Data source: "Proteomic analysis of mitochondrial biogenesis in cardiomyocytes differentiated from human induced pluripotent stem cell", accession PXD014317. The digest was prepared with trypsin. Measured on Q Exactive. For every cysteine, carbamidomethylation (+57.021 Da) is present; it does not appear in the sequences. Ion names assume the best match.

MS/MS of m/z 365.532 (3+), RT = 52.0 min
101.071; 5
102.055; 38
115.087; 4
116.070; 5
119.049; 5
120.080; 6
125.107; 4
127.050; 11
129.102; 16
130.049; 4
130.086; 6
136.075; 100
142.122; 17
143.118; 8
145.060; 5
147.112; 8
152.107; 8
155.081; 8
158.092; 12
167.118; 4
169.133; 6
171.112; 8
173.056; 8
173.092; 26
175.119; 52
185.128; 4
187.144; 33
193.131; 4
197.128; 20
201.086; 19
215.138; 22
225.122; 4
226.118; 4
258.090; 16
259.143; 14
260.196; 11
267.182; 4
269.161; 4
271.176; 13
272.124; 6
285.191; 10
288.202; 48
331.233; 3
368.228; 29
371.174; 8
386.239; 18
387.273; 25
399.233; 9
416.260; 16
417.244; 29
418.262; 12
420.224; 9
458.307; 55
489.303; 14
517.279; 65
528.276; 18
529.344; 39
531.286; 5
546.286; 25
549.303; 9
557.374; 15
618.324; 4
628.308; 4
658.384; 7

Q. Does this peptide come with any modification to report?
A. No reportable modification.

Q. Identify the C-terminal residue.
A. Arginine, R.

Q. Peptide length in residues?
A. It contains 9 residues.

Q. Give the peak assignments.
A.
175.119: y(1)
288.202: y(2)
417.244: y(3)
546.286: y(4)
285.191: b(3)
386.239: b(4)
549.303: b(5)
158.092: y(1)-NH3
271.176: y(2)-NH3
399.233: y(3)-H2O
528.276: y(4)-H2O
267.182: b(3)-H2O
368.228: b(4)-H2O
531.286: b(5)-H2O
102.055: immonium E
136.075: immonium Y

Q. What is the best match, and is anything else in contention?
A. KGVTYEELR (99%)

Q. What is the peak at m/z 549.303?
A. At m/z 549.303 the ion is b(5), which denotes the first 5 residues (KGVTY), charge 1+.